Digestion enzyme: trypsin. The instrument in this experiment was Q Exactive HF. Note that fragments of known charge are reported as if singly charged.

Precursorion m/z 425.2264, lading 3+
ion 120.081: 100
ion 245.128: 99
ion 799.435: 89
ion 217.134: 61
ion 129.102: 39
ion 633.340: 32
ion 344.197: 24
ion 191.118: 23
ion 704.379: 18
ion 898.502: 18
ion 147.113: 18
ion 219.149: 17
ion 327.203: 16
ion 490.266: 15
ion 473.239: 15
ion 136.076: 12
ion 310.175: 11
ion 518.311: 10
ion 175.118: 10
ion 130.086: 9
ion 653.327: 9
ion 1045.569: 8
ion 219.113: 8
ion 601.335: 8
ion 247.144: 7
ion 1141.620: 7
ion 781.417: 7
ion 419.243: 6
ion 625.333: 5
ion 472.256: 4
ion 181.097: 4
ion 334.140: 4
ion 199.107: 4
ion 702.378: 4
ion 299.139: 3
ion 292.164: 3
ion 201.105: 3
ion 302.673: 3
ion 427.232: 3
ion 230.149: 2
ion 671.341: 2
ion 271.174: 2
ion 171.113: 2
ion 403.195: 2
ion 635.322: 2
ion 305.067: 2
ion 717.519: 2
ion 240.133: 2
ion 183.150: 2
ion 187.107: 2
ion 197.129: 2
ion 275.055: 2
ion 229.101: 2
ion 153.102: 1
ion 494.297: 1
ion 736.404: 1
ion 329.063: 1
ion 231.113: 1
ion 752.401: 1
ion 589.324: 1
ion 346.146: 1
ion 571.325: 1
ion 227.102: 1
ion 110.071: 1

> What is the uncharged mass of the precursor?
1272.657 Da, where the mass equals 3 times (m/z − 1.00728).

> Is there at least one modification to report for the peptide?
Negative.

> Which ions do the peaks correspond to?
y(1) at 147.113 | y(2) at 310.175 | y(3) at 473.239 | y(4) at 601.335 | y(5) at 702.378 | y(6) at 799.435 | y(7) at 898.502 | y(8) at 1045.569 | b(2) at 229.101 | y(1)-H2O at 129.102 | y(1)-NH3 at 130.086 | y(2)-H2O at 292.164 | y(6)-H2O at 781.417 | a(2) at 201.105 | internal PTK at 327.203 | internal PFV at 344.197 | internal PTKY at 490.266 | internal PTKYY at 653.327 | imm F at 120.081 | imm Y at 136.076

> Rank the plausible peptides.
MPFVPTKYYK, probability 0.99